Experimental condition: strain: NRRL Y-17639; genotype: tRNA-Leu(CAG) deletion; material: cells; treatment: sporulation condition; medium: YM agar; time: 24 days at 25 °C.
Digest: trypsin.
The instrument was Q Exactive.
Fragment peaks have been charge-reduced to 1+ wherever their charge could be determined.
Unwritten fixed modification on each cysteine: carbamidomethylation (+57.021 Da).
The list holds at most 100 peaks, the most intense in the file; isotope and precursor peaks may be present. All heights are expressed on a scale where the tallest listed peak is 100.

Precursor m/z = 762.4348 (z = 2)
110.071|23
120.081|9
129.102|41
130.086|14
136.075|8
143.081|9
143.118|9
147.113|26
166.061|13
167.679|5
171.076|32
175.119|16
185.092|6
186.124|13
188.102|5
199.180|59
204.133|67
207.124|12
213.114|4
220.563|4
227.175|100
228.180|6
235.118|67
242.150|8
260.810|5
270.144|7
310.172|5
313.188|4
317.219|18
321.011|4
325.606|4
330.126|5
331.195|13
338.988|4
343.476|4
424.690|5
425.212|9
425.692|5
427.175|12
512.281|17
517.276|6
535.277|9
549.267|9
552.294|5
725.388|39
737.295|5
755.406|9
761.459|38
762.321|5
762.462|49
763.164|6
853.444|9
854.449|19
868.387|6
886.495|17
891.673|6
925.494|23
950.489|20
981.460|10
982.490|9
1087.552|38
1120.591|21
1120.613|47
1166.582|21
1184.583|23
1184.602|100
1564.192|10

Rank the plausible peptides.
LLIPHSQM(ox)GTLIGK
Reliability: secure
Not ruled out: none close

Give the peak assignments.
110.071 is H immonium, 129.102 is y1-18, 130.086 is y1-17, 147.113 is y1, 186.124 is y2-18, 199.180 is a2, 204.133 is y2, 207.124 is int(PH-28), 227.175 is b2, 228.180 is b2 13C, 235.118 is int(PH), 317.219 is y3, 535.277 is y10-18(2+), 886.495 is y9-64, 950.489 is y9, 1087.552 is y10, 1120.613 is y11-64, 1166.582 is y11-18, 1184.602 is y11

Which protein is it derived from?
Hek2 protein (DASC09_054000, A0AAV5QV56, Saccharomycopsis crataegensis), residues 133 to 146.

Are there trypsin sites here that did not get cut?
There are none.

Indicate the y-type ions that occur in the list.
y1, y2, y3, y9, y10 and y11.

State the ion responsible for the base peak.
The ion y11 accounts for m/z 1184.602: the last 11 residues (PHSQMGTLIGK), charge 1+.